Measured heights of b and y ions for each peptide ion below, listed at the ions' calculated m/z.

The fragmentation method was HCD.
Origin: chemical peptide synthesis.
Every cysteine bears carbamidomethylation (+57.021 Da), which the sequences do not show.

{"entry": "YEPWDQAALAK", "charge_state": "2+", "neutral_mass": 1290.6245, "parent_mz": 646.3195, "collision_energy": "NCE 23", "ions": {"293.113": [14, "b_2"], "500.267": [100, "y_9 2+"], "716.394": [2, "y_7"], "902.473": [1, "y_8"], "999.526": [15, "y_9"]}}

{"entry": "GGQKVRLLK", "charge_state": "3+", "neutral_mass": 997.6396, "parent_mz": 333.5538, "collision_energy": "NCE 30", "ions": {"115.050": [66, "b_2"], "147.113": [79, "y_1"], "243.109": [8, "b_3"], "260.197": [16, "y_2"], "265.195": [10, "y_4 2+"], "313.690": [100, "b_6 2+"], "314.729": [61, "y_5 2+"], "373.281": [5, "y_3"], "378.776": [74, "y_6 2+"], "426.774": [15, "b_8 2+"], "442.806": [10, "y_7 2+"], "470.272": [8, "b_5"], "471.316": [8, "y_8 2+"], "529.382": [21, "y_4"], "626.373": [8, "b_6"], "628.450": [69, "y_5"], "756.545": [13, "y_6"]}}

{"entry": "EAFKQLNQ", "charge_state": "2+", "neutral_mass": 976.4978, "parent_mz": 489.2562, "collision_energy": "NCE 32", "ions": {"147.076": [100, "y_1"], "201.087": [31, "b_2"], "261.119": [41, "y_2"], "374.203": [6, "y_3"], "476.250": [6, "b_4"], "604.309": [14, "b_5"], "630.357": [22, "y_5"], "717.393": [10, "b_6"], "777.425": [20, "y_6"], "831.436": [13, "b_7"]}}

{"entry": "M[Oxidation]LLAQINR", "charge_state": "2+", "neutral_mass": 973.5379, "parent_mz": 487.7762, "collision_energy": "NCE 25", "ions": {"175.119": [4, "y_1"], "261.127": [61, "b_2"], "289.162": [11, "y_2"], "357.716": [3, "y_6 2+"], "374.211": [52, "b_3"], "402.246": [17, "y_3"], "445.248": [6, "b_4"], "530.305": [27, "y_4"], "573.307": [3, "b_5"], "601.342": [100, "y_5"], "686.391": [2, "b_6"], "714.426": [92, "y_6"], "827.510": [8, "y_7"]}}

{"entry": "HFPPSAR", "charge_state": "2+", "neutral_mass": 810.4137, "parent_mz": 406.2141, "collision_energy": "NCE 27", "ions": {"175.119": [4, "y_1"], "264.150": [3, "y_5 2+"], "285.135": [47, "b_2"], "430.241": [5, "y_4"], "527.294": [100, "y_5"], "674.362": [14, "y_6"]}}

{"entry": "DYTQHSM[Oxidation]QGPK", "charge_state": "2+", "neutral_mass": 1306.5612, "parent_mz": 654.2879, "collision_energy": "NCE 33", "ions": {"147.113": [3, "y_1"], "244.166": [32, "y_2"], "279.098": [68, "b_2"], "301.187": [39, "y_3"], "380.145": [33, "b_3"], "400.690": [35, "y_7 2+"], "429.246": [13, "y_4"], "464.719": [9, "y_8 2+"], "508.204": [5, "b_4"], "515.243": [73, "y_9 2+"], "532.709": [3, "b_9 2+"], "576.281": [16, "y_5"], "596.774": [40, "y_10 2+"], "663.313": [80, "y_6"], "732.295": [12, "b_6"], "800.372": [100, "y_7"], "879.330": [5, "b_7"], "928.431": [23, "y_8"], "1007.389": [6, "b_8"], "1029.478": [24, "y_9"], "1064.410": [14, "b_9"]}}

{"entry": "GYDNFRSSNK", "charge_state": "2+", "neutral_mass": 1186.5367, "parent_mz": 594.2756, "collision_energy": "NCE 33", "ions": {"147.113": [35, "y_1"], "221.092": [37, "b_2"], "261.156": [11, "y_2"], "336.119": [15, "b_3"], "348.188": [4, "y_3"], "369.698": [2, "y_6 2+"], "426.720": [28, "y_7 2+"], "435.220": [9, "y_4"], "450.162": [2, "b_4"], "484.233": [22, "y_8 2+"], "565.765": [13, "y_9 2+"], "591.321": [20, "y_5"], "738.389": [28, "y_6"], "753.331": [13, "b_6"], "852.432": [46, "y_7"], "927.396": [15, "b_8"], "967.459": [100, "y_8"], "1041.438": [30, "b_9"]}}

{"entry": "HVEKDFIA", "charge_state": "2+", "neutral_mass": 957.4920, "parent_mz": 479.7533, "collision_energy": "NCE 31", "ions": {"203.139": [31, "y_2"], "237.135": [89, "b_2"], "305.153": [14, "b_5 2+"], "361.690": [15, "y_6 2+"], "366.177": [16, "b_3"], "378.687": [100, "b_6 2+"], "435.229": [12, "b_7 2+"], "494.272": [19, "b_4"], "609.299": [37, "b_5"], "722.372": [17, "y_6"], "756.367": [82, "b_6"]}}

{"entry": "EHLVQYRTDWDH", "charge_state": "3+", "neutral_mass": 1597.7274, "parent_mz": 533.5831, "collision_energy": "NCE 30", "ions": {"156.077": [87, "y_1"], "229.095": [1, "y_3 2+"], "240.134": [2, "b_4 2+"], "267.109": [64, "b_2"], "271.104": [14, "y_2"], "380.193": [23, "b_3"], "415.183": [3, "y_6 2+"], "457.183": [13, "y_3"], "479.261": [7, "b_4"], "496.715": [11, "y_7 2+"], "560.744": [38, "y_8 2+"], "571.783": [3, "b_9 2+"], "610.278": [81, "y_9 2+"], "666.820": [100, "y_10 2+"], "673.258": [4, "y_5"], "722.336": [6, "b_11 2+"], "992.422": [4, "y_7"], "1120.481": [4, "y_8"]}}

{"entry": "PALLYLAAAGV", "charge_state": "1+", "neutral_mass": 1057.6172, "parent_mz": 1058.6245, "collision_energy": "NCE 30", "ions": {"169.097": [38, "b_2"], "246.145": [5, "y_3"], "282.181": [92, "b_3"], "395.265": [72, "b_4"], "558.329": [100, "b_5"], "671.413": [56, "b_6"], "742.450": [54, "b_7"], "813.487": [39, "b_8"], "884.524": [14, "b_9"]}}

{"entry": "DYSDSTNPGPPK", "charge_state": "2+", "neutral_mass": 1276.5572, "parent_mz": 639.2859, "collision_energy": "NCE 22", "ions": {"147.113": [2, "y_1"], "244.166": [5, "y_2"], "279.098": [68, "b_2"], "341.218": [41, "y_3"], "366.130": [21, "b_3"], "398.240": [6, "y_4"], "481.157": [12, "b_4"], "495.293": [64, "y_5"], "500.241": [24, "y_10 2+"], "568.189": [10, "b_5"], "581.772": [5, "y_11 2+"], "609.336": [18, "y_6"], "669.236": [4, "b_6"], "710.383": [21, "y_7"], "783.279": [11, "b_7"], "797.415": [28, "y_8"], "880.332": [1, "b_8"], "912.442": [35, "y_9"], "937.353": [12, "b_9"], "999.474": [100, "y_10"], "1034.406": [1, "b_10"]}}

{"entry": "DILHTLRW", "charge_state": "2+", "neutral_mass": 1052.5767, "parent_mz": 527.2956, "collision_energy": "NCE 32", "ions": {"205.097": [3, "y_1"], "229.118": [44, "b_2"], "342.202": [3, "b_3"], "356.698": [77, "y_5 2+"], "361.198": [7, "y_2"], "413.240": [46, "y_6 2+"], "425.251": [13, "b_7 2+"], "469.782": [6, "y_7 2+"], "474.282": [16, "y_3"], "479.261": [9, "b_4"], "575.330": [92, "y_4"], "580.309": [4, "b_5"], "712.389": [100, "y_5"], "825.473": [48, "y_6"]}}

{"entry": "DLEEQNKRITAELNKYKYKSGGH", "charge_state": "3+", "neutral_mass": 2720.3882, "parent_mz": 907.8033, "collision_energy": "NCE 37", "ions": {"156.077": [100, "y_1"], "213.098": [22, "y_2"], "229.118": [45, "b_2"], "270.120": [22, "y_3"], "357.152": [52, "y_4"], "358.161": [24, "b_3"], "470.238": [3, "y_8 2+"], "485.247": [34, "y_5"], "487.203": [5, "b_4"], "507.254": [5, "b_8 2+"], "534.285": [9, "y_9 2+"], "591.307": [6, "y_10 2+"], "614.320": [3, "b_10 2+"], "647.849": [4, "y_11 2+"], "648.310": [39, "y_6"], "649.839": [2, "b_11 2+"], "714.360": [8, "b_12 2+"], "770.902": [2, "b_13 2+"], "776.405": [30, "y_7"], "827.923": [7, "b_14 2+"], "891.971": [7, "b_15 2+"], "939.468": [27, "y_8"], "973.503": [4, "b_16 2+"], "1013.501": [6, "b_8"], "1037.550": [4, "b_17 2+"], "1054.074": [2, "y_18 2+"], "1067.563": [6, "y_9"], "1118.103": [3, "y_19 2+"], "1119.082": [3, "b_18 2+"], "1126.585": [2, "b_9"], "1181.606": [4, "y_10"], "1182.625": [6, "y_20 2+"], "1183.129": [4, "b_19 2+"], "1294.690": [2, "y_11"], "1298.670": [3, "b_11"], "1427.713": [3, "b_12"]}}